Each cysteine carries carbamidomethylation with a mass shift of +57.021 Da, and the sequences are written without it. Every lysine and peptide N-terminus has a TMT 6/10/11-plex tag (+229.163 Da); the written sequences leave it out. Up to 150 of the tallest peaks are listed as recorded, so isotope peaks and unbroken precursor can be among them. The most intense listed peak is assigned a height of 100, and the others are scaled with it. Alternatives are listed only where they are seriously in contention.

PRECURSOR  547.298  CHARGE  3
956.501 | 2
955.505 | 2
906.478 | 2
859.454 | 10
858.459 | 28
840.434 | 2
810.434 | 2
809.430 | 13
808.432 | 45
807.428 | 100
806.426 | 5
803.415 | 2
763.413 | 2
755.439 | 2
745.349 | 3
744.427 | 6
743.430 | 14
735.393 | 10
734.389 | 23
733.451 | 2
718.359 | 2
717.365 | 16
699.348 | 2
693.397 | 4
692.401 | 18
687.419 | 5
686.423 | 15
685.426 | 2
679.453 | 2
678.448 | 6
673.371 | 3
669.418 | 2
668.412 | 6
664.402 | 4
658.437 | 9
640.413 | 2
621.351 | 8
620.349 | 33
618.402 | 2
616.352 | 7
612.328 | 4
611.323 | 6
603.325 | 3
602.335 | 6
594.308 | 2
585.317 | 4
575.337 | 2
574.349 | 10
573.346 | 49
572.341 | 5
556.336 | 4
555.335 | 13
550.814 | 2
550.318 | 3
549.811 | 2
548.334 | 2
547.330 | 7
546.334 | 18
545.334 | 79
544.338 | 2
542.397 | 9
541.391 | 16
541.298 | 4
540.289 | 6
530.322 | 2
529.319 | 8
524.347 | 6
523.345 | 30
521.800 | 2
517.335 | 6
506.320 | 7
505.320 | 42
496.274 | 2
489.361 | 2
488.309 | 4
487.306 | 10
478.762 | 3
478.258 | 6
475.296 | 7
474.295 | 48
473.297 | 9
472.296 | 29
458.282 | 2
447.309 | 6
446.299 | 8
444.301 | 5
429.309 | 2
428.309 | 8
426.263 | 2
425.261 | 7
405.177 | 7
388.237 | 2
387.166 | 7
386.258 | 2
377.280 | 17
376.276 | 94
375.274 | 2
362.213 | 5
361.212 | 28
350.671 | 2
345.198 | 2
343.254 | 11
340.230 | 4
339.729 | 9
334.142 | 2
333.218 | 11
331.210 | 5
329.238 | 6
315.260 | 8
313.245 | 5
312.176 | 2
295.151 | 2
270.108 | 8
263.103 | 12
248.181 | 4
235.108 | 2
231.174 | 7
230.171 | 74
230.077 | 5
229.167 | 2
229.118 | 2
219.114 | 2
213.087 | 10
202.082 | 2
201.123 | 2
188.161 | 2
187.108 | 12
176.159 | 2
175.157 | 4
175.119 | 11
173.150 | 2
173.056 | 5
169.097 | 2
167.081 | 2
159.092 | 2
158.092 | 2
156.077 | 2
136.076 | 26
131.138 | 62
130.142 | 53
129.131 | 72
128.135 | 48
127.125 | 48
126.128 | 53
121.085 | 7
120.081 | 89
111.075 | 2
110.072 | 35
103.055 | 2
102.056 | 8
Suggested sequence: MLAFDVNDEK, 99%
Molecular formula: C67[13C]8H120N14[15N]2O22S
Calculated monoisotopic mass: 1638.8693 Da
Explained intensity: 65%
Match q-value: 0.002
Source protein: Alpha-1-acid glycoprotein 1 (ORM1, P02763)
Precursor neutral mass: 1638.872 Da
Cleavage: one end was not made by the enzyme
Residues whose order the peaks leave open: none
Labelled peaks: 376.276 -> y1, 505.320 -> y2, 620.349 -> y3, 734.389 -> y4, 361.212 -> b1, 474.295 -> b2, 545.334 -> b3, 692.401 -> b4, 807.428 -> b5, 487.306 -> y2-H2O, 602.335 -> y3-H2O, 603.325 -> y3-NH3, 717.365 -> y4-NH3, 333.218 -> a1, 446.299 -> a2, 517.335 -> a3, 664.402 -> a4, 202.082 -> int(ND-CO), 219.114 -> int(AF), 230.077 -> int(ND), 235.108 -> int(FD-CO), 263.103 -> int(FD), 334.142 -> int(AFD), 102.056 -> immonium E, 120.081 -> immonium F, 230.171 -> whole tag, 126.128 -> reporter ion, 127.125 -> reporter ion, 128.135 -> reporter ion, 129.131 -> reporter ion, 130.142 -> reporter ion, 131.138 -> reporter ion, 121.085 -> immonium F isotope, 231.174 -> whole tag isotope, 362.213 -> b1 isotope, 377.280 -> y1 isotope, 475.296 -> b2 isotope, 488.309 -> y2-H2O isotope, 506.320 -> y2 isotope, 546.334 -> b3 isotope, 621.351 -> y3 isotope, 735.393 -> y4 isotope, 808.432 -> b5 isotope, 809.430 -> b5 2nd isotope, 810.434 -> b5 3rd isotope

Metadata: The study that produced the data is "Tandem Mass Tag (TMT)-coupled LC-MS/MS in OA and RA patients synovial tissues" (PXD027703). Organism: Homo sapiens. Recorded for this sample: run type: fraction series; material: synovial tissue; mixed groups: rheumatoid arthritis pools and osteoarthritis pools; extract: high pH reversed-phase peptide fraction. The proteins underwent trypsin digestion. Acquisition details: instrument Q Exactive, fragmentation HCD.